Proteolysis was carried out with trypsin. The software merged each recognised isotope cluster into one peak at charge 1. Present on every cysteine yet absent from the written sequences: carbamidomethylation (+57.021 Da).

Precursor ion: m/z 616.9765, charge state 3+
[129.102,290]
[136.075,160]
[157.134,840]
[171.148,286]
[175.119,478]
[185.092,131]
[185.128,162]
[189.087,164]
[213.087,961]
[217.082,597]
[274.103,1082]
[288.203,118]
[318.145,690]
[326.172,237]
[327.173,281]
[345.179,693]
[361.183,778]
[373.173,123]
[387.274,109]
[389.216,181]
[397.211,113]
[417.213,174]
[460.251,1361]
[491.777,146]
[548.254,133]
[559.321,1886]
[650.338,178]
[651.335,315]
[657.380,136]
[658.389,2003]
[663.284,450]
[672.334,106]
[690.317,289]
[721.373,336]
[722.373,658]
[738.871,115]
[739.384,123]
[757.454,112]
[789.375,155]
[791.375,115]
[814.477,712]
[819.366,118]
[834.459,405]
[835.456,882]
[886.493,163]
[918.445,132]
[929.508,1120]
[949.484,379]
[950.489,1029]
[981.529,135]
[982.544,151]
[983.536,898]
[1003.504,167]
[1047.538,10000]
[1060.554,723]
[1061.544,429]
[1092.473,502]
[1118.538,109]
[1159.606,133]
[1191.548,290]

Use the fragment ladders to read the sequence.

Precursor m/z 616.9765 at 3+ works out to 1847.908 Da neutral mass.

We read the y series from the C-terminus, starting from water plus a proton (19.018):
y1 175.119: +156.101 = R
y 361.183: +186.064 = possibly W, or A + D, or E + G
y 460.251: +99.068 = V
y 559.321: +99.070 = V
y 658.389: +99.068 = V
y 757.454: +99.065 = V
y 814.477: +57.023 = G
y 929.508: +115.031 = D
y 1060.554: +131.046 = M
y 1159.606: +99.052 = V
Gap from the last y ion to MH+: 689.31 = residues not identified by this step

With a proton (1.007) as the starting point, the b ladder from the N-terminus reads:
b2 217.082: +216.075 = possibly D + T, or E + S
b3 274.103: +57.021 = G
b4 373.173: +99.070 = V
b 690.317: +317.144 = residues not identified by this step
b 789.375: +99.058 = V
b 1092.473: +303.098 = residues not identified by this step
b 1191.548: +99.075 = V

Reading, N- to C-terminus: {216.075}GV{317.144}VMDGVVVV{186.064}R (unresolved stretches are given as masses).

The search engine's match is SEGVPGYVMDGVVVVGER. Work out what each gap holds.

216.075: SE, 216.075 by calculation
317.144: PGY, 317.138 by calculation
186.064: GE, 186.064 by calculation
Peptide mass: 1847.909 Da (calculated).

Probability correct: 99%
Assigned peaks: 136.075 [Imm-Y], 175.119 [y1], 189.087 [a2], 217.082 [b2], 274.103 [b3], 318.145 [internal-PGY], 345.179 [a4], 361.183 [y3], 373.173 [b4], 417.213 [internal-VPGY], 460.251 [y4], 548.254 [internal-PGYVM], 559.321 [y5], 658.389 [y6], 663.284 [internal-PGYVMD], 690.317 [b7], 738.871 [y14++], 757.454 [y7], 789.375 [b8], 814.477 [y8], 929.508 [y9], 1060.554 [y10], 1092.473 [b11], 1159.606 [y11], 1191.548 [b12]